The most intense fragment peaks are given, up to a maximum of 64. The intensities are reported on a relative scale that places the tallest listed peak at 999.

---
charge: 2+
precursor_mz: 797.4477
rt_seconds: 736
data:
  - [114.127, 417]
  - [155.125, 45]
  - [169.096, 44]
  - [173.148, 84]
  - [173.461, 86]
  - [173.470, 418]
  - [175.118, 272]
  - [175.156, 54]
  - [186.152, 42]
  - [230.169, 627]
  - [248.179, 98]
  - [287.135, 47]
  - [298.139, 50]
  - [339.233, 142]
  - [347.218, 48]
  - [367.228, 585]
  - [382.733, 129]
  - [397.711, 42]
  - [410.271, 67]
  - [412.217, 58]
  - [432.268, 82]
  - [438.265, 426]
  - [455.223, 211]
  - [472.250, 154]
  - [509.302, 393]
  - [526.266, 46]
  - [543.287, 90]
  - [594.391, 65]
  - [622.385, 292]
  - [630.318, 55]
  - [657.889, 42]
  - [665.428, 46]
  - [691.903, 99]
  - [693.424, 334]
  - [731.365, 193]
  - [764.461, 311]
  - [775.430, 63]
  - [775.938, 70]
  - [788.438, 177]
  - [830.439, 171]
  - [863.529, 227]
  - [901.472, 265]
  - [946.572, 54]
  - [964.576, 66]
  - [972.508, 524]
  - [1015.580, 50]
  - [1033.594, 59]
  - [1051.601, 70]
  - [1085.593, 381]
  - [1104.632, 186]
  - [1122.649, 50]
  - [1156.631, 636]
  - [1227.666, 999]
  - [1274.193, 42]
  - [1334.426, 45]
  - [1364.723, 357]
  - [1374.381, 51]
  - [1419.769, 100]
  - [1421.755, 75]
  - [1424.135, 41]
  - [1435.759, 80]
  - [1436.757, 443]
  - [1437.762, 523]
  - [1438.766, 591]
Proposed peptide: [+229.1629]-HAALAAVTSAPAER 99%
Modified residues: a TMT 6/10/11-plex tag on the N-terminus
Molecular formula: C66[13C]4H117N20[15N]O21
Explained intensity: 67%
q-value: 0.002
Source protein: Amidohydrolase-related domain-containing protein (CTHT_0019320, G0S318)
Organism: Chaetomium thermophilum
Neutral mass: 1592.881 Da
Specificity: one end was not made by the enzyme
Order taken from the database: P11-E13
Ions assigned:
m/z 175.118: y1
m/z 472.250: y4
m/z 543.287: y5
m/z 630.318: y6
m/z 731.365: y7
m/z 830.439: y8
m/z 901.472: y9
m/z 972.508: y10
m/z 1085.593: y11
m/z 1156.631: y12
m/z 1227.666: y13
m/z 367.228: b1
m/z 438.265: b2
m/z 509.302: b3
m/z 622.385: b4
m/z 693.424: b5
m/z 764.461: b6
m/z 863.529: b7
m/z 432.268: b7^2
m/z 964.576: b8
m/z 1051.601: b9
m/z 1122.649: b10
m/z 1419.769: b13
m/z 287.135: y2-17
m/z 455.223: y4-17
m/z 526.266: y5-17
m/z 946.572: b8-18
m/z 1033.594: b9-18
m/z 1104.632: b10-18
m/z 339.233: a1
m/z 410.271: a2
m/z 594.391: a4
m/z 665.428: a5
m/z 788.438: precursor-18^2
m/z 169.096: internal AP
m/z 298.139: internal PAE
m/z 230.169: tag ion

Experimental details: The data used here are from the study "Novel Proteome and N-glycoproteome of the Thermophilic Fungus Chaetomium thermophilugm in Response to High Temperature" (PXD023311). Origin (species): Thermochaetoides thermophila. Sample conditions: strain: CGMCC 3.17990; material: mycelium; medium: CCM medium; time: 3 days growth; temperature: 30, 50 and 55 °C mixed in one TMT set; fraction: 11. Proteins were subjected to digestion with trypsin. How were the spectra acquired? On Q Exactive Plus, using HCD.